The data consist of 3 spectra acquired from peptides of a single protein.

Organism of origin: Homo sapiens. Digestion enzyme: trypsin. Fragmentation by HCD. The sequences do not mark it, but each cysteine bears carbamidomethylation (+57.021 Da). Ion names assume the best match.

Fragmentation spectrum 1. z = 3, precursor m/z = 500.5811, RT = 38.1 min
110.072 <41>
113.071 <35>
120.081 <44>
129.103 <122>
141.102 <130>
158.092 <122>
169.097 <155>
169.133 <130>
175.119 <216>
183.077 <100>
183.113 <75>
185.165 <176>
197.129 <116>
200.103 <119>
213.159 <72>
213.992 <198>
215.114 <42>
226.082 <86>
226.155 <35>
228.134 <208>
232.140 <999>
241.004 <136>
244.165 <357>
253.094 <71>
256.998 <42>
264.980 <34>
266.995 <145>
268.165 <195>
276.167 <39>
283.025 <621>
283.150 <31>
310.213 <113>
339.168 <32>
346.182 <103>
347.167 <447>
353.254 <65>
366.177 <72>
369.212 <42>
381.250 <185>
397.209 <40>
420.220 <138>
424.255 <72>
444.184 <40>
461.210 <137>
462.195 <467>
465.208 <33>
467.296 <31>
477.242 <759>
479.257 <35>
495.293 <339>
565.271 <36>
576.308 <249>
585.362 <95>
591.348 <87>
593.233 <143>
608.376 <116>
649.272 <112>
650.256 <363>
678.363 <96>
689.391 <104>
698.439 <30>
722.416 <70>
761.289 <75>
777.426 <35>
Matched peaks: 175.119: y1 +R; 232.140: y2 +G; 347.167: y3 +N(deam); 462.195: y4 +D; 593.233: y5 +M; 650.256: y6 +G; 169.097: b2 +AP; 268.165: b3 +V; 381.250: b4 +L; 495.293: b5 +N; 608.376: b6 +L; 722.416: b7 +N; 158.092: y1-NH3; 215.114: y2-NH3; 444.184: y4-H2O; 761.289: y7-NH3; 591.348: b6-NH3; 141.102: a2; 353.254: a4; 467.296: a5; 169.133: internal-PV-CO; 185.165: internal-VL-CO; 197.129: internal-PV; 213.159: internal-VL; 228.134: internal-LN; 310.213: internal-PVL; 424.255: internal-PVLN
Sequences that fit: {"APVLNLNQGMDN(deam)GR": "secure"}

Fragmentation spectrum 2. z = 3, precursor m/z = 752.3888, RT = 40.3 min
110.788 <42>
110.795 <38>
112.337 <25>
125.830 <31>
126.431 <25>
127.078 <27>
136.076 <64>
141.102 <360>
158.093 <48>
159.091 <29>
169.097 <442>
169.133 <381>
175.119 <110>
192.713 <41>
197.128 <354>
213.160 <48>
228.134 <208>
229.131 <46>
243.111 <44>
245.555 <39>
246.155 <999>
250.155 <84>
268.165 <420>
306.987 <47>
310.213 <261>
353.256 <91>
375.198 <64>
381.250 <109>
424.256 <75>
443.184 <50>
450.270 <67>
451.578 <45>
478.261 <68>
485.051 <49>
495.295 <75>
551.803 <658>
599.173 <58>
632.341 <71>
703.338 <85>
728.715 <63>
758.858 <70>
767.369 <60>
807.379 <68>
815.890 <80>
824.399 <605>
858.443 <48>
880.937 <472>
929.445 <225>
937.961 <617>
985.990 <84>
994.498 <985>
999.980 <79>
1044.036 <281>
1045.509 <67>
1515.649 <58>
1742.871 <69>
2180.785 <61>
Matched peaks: 175.119: y1 +R; 246.155: y2 +A; 375.198: y3 +E; 551.803: y10++; 703.338: y13++ +GMD; 767.369: y14++ +Q; 824.399: y15++ +N; 880.937: y16++ +L; 937.961: y17++ +N; 994.498: y18++ +L; 1044.036: y19++ +V; 728.715: y20+++ +P; 169.097: b2 +AP; 268.165: b3 +V; 381.250: b4 +L; 495.295: b5 +N; 158.093: y1-NH3; 229.131: y2-NH3; 758.858: y14-NH3++; 815.890: y15-NH3++; 1742.871: y16-H2O; 929.445: y17-NH3++; 985.990: y18-NH3++; 250.155: b3-H2O; 478.261: b5-NH3; 141.102: a2; 353.256: a4; 169.133: internal-PV-CO; 197.128: internal-PV; 213.160: internal-VL; 228.134: internal-LN; 243.111: internal-NQ; 310.213: internal-PVL; 424.256: internal-PVLN
Sequences that fit: {"APVLNLNQGMDNGRSTLVEAR": "secure"}

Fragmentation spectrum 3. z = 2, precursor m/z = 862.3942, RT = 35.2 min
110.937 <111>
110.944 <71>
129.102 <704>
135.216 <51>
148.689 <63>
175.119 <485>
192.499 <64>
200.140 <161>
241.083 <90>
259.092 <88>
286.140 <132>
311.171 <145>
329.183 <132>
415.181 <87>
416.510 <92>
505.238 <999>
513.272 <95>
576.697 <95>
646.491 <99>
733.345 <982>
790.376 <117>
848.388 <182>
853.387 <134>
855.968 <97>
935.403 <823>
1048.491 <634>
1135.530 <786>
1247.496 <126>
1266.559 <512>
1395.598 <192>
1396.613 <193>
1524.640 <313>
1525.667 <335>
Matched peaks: 175.119: y1 +R; 505.238: y4 +SQD; 733.345: y6 +LN(deam); 848.388: y7 +D; 935.403: y8 +S; 1048.491: y9 +L; 1135.530: y10 +S; 1266.559: y11 +M; 1395.598: y12 +E; 1524.640: y13 +E; 200.140: b2 +AK; 329.183: b3 +E; 311.171: b3-H2O; 853.387: prec-H2O++; 241.083: internal-EE-H2O; 259.092: internal-EE; 1396.613: y12 13C
Sequences that fit: {"AKEEMSLSDLN(deam)SQDR": "secure"}

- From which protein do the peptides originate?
  Starch-binding domain-containing protein 1 (STBD1, O95210).

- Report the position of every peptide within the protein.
  AKEEMSLSDLNSQDR (183-197), APVLNLNQGMDNGR (223-236), APVLNLNQGMDNGRSTLVEAR (223-243).

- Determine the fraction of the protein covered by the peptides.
  Residues covered: 36; residues in the protein: 358; coverage: 10%.